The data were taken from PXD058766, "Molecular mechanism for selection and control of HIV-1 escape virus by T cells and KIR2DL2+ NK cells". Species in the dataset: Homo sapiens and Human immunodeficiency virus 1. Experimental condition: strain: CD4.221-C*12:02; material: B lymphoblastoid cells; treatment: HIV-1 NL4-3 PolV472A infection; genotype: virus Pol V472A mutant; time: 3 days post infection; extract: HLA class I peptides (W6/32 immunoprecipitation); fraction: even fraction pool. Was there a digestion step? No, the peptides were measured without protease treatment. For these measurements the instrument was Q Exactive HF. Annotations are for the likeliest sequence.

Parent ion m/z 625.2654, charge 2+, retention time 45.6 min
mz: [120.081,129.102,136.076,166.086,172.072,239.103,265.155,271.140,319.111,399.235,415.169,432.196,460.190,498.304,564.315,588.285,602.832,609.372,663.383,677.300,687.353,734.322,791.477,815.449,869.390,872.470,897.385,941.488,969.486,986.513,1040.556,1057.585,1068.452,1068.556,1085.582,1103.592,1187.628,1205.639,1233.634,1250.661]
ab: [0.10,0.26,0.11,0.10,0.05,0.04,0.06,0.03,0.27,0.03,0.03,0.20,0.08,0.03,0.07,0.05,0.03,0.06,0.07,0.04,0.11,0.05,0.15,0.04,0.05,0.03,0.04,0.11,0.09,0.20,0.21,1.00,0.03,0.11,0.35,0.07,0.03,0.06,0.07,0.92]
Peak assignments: y2 239.10 | b7 677.30 | b8 734.32 | b9 897.39 | b11 1068.45 | a9 869.39 | immonium F 120.08 | immonium Y 136.08
Peptide candidates:
  SGRGFGDGYNGY, fairly high
Mods: none
Precursor error: +0.2 ppm
Cleavages seen: 5 of 11
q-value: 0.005
Protein's organism: Homo sapiens
Measured neutral mass: 1248.516 Da